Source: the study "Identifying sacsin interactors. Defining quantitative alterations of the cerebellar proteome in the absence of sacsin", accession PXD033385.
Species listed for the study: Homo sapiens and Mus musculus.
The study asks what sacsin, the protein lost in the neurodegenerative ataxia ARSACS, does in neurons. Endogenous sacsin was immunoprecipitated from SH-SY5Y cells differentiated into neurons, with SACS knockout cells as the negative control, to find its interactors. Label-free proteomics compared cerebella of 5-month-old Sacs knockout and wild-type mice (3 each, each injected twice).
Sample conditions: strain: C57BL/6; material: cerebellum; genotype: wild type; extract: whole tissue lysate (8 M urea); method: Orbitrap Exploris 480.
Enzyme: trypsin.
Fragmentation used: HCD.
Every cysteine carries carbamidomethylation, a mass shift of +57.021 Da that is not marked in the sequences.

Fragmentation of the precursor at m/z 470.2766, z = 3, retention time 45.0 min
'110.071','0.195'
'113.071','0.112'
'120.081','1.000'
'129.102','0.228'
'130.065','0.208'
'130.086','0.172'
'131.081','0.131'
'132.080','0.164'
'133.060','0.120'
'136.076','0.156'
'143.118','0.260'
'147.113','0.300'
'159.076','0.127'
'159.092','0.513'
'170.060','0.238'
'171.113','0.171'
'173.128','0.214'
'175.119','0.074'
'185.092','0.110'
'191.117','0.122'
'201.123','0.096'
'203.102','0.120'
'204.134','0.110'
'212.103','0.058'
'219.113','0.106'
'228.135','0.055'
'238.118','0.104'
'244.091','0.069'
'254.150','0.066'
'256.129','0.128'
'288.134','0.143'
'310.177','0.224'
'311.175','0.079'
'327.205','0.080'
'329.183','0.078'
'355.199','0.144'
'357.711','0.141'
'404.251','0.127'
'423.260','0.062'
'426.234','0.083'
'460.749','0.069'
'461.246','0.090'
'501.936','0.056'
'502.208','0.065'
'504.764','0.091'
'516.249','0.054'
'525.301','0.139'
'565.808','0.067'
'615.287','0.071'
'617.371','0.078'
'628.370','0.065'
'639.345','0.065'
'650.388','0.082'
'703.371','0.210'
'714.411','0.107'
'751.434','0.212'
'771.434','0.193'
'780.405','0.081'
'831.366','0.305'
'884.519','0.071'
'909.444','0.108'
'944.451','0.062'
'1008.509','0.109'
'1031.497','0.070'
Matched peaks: 129.102 = y1-H2O, 130.086 = y1-NH3, 143.118 = a2, 147.113 = y1, 171.113 = b2, 204.134 = y2, 238.118 = APS-H2O internal, 256.129 = APS internal, 327.205 = a4, 355.199 = b4, 357.711 = y7++, 404.251 = y4, 426.234 = b5, 525.301 = b6, 714.411 = y7, 771.434 = y8, 884.519 = y9
Putative peptide: VAPSAVLGPNVSIGK (prob. 99%)
PTMs: none
Calculated monoisotopic mass: 1407.8086 Da
Error: -0.4 ppm
Matched intensity: 28%
Bonds covered: 9 of 14
Neutral mass: 1407.808 Da